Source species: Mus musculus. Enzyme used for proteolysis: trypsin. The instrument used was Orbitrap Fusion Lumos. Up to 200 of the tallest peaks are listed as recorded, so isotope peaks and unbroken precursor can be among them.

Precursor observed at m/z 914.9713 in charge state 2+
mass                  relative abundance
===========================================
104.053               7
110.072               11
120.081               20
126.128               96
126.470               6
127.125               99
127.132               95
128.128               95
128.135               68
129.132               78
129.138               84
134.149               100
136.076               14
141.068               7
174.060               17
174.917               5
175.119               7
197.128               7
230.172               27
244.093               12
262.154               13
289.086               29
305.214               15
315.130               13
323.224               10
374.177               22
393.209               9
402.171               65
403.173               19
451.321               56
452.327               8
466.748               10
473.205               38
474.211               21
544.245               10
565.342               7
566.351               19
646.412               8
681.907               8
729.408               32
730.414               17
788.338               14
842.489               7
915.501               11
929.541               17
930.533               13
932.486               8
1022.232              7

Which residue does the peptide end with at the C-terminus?
It is lysine (K).

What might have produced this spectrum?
{"(ac)-MDLAANEISIYDK(tmtpro)": "99%"}

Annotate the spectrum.
imm. M at 104.053, tag reporter at 126.128, tag reporter at 127.125, tag reporter at 127.132, tag reporter at 128.128, tag reporter at 128.135, tag reporter at 129.132, tag reporter at 129.138, tag reporter at 134.149, imm. Y at 136.076, b1 at 174.060, int(NE) at 244.093, b2 at 289.086, cleaved tag at 305.214, int(ANE) at 315.130, a3 at 374.177, b3 at 402.171, b3 isotope at 403.173, y1 at 451.321, y1 isotope at 452.327, b4 at 473.205, b4 isotope at 474.211, b5 at 544.245, y2 at 566.351, y3 at 729.408, y3 isotope at 730.414, y4 at 842.489, y5 at 929.541

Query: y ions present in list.
y1, y2, y3, y4 and y5.

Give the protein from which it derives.
Bombesin receptor-activated protein C6orf89 homolog (Q99KU6), residues 1 to 13; the same sequence is also encoded elsewhere (other genes: 1).

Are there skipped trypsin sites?
No missed cleavages.

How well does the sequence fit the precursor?
By calculation the m/z is 914.9697, which means an error of +1.7 ppm.